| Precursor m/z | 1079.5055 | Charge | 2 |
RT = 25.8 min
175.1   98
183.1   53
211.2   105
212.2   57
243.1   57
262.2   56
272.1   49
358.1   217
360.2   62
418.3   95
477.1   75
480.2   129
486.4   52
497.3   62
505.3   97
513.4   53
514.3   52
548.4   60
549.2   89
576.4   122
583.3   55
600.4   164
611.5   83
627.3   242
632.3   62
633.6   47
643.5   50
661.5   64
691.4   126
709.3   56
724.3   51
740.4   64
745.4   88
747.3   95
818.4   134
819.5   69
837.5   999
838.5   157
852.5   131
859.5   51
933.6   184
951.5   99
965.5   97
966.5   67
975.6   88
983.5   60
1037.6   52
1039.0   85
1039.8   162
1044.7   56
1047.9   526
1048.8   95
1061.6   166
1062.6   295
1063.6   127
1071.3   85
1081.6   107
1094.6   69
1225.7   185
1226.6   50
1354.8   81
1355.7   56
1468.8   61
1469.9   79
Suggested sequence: KM(ox)EGDLNEMEIQLNHANR (0.98)
Calculated monoisotopic mass: 2156.9943 Da | Error: +1.0 ppm | Explained intensity: 22% | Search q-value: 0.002 | Neutral mass: 2156.996 Da | Order not shown by the fragments: K1-L6, A16-N17
Labelled peaks: {"y1": 175.1, "y3": 360.2, "y4": 497.3, "y5": 611.5, "y6": 724.3, "y7": 852.5, "y8": 965.5, "y9": 1094.6, "y10": 1225.7, "y11": 1354.8, "y12": 1468.8, "b8": 933.6, "y2-NH3": 272.1, "y4-NH3": 480.2, "a5": 549.2, "y8 M+1": 966.5, "y10 M+1": 1226.6, "y11 M+1": 1355.7}

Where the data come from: Organism: Mus musculus. Recorded for this sample: strain: C57BL/6J; material: sciatic nerve myelin fraction (pooled nerves); extract: myelin isolated by sucrose gradient ultracentrifugation. Peptides were generated by digestion with trypsin. Note that the data were acquired on Orbitrap Fusion Lumos with HCD fragmentation. Low-resolution MS/MS; allow 0.5 m/z on fragment masses.